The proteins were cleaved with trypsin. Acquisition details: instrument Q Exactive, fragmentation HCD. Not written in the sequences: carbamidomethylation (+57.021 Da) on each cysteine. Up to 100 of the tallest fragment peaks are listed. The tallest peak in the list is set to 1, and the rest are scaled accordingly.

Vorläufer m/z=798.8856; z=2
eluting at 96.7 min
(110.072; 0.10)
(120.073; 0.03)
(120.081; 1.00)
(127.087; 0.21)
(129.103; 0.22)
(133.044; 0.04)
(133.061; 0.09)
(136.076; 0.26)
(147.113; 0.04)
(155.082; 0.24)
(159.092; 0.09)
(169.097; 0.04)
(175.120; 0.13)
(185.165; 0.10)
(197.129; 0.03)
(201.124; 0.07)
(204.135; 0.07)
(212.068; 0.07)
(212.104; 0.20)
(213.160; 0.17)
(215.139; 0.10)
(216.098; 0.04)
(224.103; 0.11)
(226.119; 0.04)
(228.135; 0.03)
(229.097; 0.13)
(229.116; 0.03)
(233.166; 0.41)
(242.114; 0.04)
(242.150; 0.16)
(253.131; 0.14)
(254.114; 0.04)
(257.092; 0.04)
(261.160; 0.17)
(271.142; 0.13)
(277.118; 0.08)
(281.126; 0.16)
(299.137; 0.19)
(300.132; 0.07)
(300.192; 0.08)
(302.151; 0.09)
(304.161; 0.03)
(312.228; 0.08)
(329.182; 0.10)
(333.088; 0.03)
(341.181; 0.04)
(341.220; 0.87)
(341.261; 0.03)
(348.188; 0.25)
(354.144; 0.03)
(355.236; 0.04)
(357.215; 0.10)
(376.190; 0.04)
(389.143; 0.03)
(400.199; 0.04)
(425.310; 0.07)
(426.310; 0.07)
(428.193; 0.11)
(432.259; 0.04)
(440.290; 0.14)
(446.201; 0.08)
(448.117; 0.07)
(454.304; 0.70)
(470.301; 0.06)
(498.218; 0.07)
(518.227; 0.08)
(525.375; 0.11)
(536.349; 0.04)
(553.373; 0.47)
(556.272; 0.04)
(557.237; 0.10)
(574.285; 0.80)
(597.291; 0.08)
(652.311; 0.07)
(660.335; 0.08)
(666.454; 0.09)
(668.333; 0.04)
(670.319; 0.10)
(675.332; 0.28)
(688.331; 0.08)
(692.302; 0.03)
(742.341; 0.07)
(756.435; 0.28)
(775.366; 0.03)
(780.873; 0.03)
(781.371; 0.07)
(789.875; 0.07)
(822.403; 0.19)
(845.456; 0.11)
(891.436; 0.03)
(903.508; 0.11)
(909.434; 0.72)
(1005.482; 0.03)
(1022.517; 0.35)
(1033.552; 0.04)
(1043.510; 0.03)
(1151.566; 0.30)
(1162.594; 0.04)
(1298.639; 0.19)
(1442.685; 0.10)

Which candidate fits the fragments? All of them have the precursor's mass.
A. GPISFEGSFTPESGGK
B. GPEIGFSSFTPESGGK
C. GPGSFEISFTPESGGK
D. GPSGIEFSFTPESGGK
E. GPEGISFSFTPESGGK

Candidate C. Matched b and y ions: 12 for A, 12 for B, 18 for C, 15 for D and 12 for E.

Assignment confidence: near certain, 99%
Annotation:
ion	m/z
y1	147.113
y2	204.135
y3	261.160
y4	348.188
y6	574.285
y7	675.332
y8	822.403
y9	909.434
y10	1022.517
y11	1151.566
y12	1298.639
y14	1442.685
b2	155.082
b3	212.104
b4	299.137
b5	446.201
b7	688.331
b8	775.366
y1-H2O	129.103
y6-H2O	556.272
b4-H2O	281.126
b5-H2O	428.193
b6-H2O	557.237
b7-H2O	670.319
a2	127.087
a4	271.142
a7	660.335
precursor-H2O²⁺	789.875
internal IS	201.124
internal PGS-H2O	224.103
internal PGS	242.114
internal FE	277.118
internal PGSFE	518.227
immonium F	120.081